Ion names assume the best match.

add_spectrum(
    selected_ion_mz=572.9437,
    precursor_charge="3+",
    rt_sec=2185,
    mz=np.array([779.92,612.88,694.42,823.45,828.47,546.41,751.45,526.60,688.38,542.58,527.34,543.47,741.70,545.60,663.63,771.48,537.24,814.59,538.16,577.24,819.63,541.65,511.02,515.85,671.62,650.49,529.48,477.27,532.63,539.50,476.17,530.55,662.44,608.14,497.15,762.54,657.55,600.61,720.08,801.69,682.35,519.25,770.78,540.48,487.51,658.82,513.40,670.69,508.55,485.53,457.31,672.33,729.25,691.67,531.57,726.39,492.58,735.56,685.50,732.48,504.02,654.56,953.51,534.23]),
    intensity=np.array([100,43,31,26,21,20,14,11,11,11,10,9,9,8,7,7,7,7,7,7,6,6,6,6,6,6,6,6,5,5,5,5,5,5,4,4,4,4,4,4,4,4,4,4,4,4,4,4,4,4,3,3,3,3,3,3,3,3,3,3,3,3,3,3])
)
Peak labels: 953.51: y8 | 526.60: y9^2 +V | 612.88: y11^2 +AT | 694.42: y12^2 +Y | 751.45: y13^2 +N | 779.92: y14^2 +G | 823.45: y15^2 or y7-NH3
Best hit: ASGNYATVIS[+27.9949]HNPETK (60%); ASGNYATVISHNPET[+27.9949]K (20%)

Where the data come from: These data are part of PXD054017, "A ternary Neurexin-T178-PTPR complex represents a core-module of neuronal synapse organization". The study's record names Mus musculus and Rattus norvegicus. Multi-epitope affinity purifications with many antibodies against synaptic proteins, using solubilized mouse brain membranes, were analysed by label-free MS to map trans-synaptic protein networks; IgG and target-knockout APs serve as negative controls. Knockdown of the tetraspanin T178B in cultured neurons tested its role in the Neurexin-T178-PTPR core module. Conditions of this sample: material: brain membrane fraction; treatment: affinity purification with anti-GBRG2; method: Orbitrap Elite, CID top10. The protease here was trypsin. The fragment scans are low resolution (about ±0.5 m/z).